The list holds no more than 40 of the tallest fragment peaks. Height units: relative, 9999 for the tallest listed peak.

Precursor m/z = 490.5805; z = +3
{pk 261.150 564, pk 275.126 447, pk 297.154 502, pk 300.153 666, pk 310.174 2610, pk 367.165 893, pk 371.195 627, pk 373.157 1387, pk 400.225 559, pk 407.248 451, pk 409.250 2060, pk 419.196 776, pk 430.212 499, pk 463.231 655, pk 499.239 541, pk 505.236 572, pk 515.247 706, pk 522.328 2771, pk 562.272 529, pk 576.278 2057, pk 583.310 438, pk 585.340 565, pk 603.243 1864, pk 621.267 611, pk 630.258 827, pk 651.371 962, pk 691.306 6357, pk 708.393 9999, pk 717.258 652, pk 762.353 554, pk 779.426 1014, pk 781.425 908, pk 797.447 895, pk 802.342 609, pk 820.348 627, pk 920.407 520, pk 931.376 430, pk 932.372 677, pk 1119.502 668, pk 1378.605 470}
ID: AKDFNDAGELVYK 0.99
Elemental formula: C66H100N16O22 | Theoretical neutral mass: 1468.7198 Da | Mass error: -0.1 ppm | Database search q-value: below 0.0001 | Protein match: DNA-directed RNA polymerase subunit beta' (rpoC, A5FIJ4) | Protein positions: 578-590 | Observed mass: 1468.720 Da
Annotated peaks: 708.393 y6; 691.306 b6; 522.328 y4; 310.174 y2; 409.250 y3; 576.278 b5; 373.157 b7-NH3^2+; 779.426 y7; 651.371 y5; 300.153 internal-GEL; 371.195 internal-AGEL; 802.342 b8-NH3; 297.154 b3-H2O; 931.376 b9-NH3

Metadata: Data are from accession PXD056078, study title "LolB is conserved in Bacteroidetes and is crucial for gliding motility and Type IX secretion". The sample under study is from Flavobacterium johnsoniae. Enzyme used for proteolysis: trypsin. Spectra were acquired on timsTOF Pro.